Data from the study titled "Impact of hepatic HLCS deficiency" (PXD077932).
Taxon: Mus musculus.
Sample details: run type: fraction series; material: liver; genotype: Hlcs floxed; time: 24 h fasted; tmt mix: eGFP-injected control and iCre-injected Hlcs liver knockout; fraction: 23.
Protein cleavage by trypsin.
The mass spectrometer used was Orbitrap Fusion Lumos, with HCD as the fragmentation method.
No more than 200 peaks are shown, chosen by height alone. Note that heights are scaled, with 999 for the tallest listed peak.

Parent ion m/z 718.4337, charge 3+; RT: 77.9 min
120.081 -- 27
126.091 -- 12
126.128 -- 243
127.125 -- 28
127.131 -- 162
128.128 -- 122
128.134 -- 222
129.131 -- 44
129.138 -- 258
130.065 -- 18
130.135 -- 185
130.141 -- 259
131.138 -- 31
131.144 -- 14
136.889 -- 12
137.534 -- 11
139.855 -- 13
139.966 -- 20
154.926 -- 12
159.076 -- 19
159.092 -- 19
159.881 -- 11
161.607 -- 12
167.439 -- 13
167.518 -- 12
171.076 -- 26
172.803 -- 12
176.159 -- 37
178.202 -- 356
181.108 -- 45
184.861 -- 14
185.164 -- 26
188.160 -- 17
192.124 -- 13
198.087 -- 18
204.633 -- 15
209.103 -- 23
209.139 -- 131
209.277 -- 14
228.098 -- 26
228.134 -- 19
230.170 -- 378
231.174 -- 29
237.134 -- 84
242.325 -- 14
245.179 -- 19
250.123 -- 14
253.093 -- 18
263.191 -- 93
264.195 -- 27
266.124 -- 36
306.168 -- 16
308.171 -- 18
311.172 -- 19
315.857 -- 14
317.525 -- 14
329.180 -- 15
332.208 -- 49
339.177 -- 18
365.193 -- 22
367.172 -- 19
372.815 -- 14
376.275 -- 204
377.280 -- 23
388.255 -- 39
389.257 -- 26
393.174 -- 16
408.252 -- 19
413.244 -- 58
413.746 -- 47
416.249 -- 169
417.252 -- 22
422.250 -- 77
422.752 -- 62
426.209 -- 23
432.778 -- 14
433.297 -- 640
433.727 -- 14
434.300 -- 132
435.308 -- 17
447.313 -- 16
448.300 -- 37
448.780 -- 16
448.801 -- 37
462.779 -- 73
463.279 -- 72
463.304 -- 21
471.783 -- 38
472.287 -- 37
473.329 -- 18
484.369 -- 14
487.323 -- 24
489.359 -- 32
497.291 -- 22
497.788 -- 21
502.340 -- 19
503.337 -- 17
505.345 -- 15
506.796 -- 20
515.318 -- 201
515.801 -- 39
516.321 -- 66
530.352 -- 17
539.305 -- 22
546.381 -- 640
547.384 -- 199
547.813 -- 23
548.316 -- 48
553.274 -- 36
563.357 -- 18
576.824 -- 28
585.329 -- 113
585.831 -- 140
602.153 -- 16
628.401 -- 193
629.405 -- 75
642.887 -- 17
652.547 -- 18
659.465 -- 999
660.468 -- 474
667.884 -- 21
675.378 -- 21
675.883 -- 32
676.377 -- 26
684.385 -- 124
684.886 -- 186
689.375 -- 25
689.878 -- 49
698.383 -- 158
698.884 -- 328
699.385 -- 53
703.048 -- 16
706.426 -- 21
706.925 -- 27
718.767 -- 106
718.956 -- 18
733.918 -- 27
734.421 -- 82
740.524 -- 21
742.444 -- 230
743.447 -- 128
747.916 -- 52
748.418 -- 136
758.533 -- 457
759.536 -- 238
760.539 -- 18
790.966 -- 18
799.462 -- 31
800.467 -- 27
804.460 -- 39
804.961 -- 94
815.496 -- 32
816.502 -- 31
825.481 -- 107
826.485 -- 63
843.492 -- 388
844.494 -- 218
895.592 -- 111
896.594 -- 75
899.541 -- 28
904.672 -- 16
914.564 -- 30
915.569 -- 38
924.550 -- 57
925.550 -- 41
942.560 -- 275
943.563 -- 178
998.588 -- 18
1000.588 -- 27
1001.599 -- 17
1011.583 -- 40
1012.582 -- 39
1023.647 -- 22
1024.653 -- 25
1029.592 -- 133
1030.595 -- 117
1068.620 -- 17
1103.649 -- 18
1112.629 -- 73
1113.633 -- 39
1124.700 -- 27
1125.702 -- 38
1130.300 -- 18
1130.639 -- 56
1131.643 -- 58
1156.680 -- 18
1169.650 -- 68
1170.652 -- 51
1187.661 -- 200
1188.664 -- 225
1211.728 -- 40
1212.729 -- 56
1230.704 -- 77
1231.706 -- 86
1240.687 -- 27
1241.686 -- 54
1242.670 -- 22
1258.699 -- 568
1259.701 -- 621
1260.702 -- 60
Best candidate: [+229.1629]-WVLNTVSTGAHVLLGK[+229.1629] (99%)
Cleavages seen: 15 of 15 | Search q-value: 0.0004 | Protein: Glucokinase regulatory protein (Gckr, Q91X44) | Species: Mus musculus | Residues whose order the peaks leave open: none
Peak assignments: y4 = 659.47, y3 = 546.38, y2 = 433.30, b10 iso1 = 1259.70, b10 = 1258.70, y4 iso1 = 660.47, y5 = 758.53, b5 = 843.49, tag ion = 230.17, b6 = 942.56, reporter = 130.14, reporter = 129.14, reporter = 126.13, y5 iso1 = 759.54, b4 = 742.44, b9 iso1 = 1188.66, reporter = 128.13, b5 iso1 = 844.49, y1 = 376.28, b2 = 515.32, b9 = 1187.66, y3 iso1 = 547.38, b3 = 628.40, reporter = 130.14, b6 iso1 = 943.56, b1 = 416.25, reporter = 127.13, b11++ = 698.38, b7 = 1029.59, y2 iso1 = 434.30, internal-HV-CO = 209.14, b4 iso1 = 743.45, reporter = 128.13, b7 iso1 = 1030.60, y6 = 895.59, b5-H2O = 825.48, a10 iso1 = 1231.71, internal-HV = 237.13, a10 = 1230.70, b3 iso1 = 629.41, y6 iso1 = 896.59, b8-H2O = 1112.63, b9-H2O = 1169.65, b2 iso1 = 516.32, b5-H2O iso1 = 826.49, b10 iso2 = 1260.70, b8 iso1 = 1131.64, b6-H2O = 924.55, y10 iso1 = 1212.73, b8 = 1130.64, b12++ = 747.92, b9-H2O iso1 = 1170.65, internal-AH-CO = 181.11, reporter = 129.13, b6-H2O iso1 = 925.55, b7-H2O = 1011.58, y10 = 1211.73, b7-H2O iso1 = 1012.58, a1 = 388.26, b8-H2O iso1 = 1113.63, b13++ = 804.46, y9 iso1 = 1125.70, y6++ = 448.30, y6++ iso1 = 448.80, internal-GAH = 266.12, a5 = 815.50, a5 iso1 = 816.50, reporter = 131.14, a6 = 914.56, tag ion iso1 = 231.17, reporter = 127.13, y9 = 1124.70, b10-H2O = 1240.69, y12++ iso1 = 706.93, b11-H2O++ = 689.38, y8 iso1 = 1024.65, a2 = 487.32, y1 iso1 = 377.28, internal-AH = 209.10, y8 = 1023.65, internal-GAHV = 365.19, b1 iso1 = 417.25, internal-HVLL = 463.30, y12++ = 706.43, internal-LN = 228.13, internal-TG = 159.08, internal-TGAH = 367.17, internal-LNT-H2O = 311.17, immonium W = 159.09, internal-AHV = 308.17, y5 iso2 = 760.54, y2 iso2 = 435.31, a7 = 1001.60, internal-LNT = 329.18, reporter = 131.14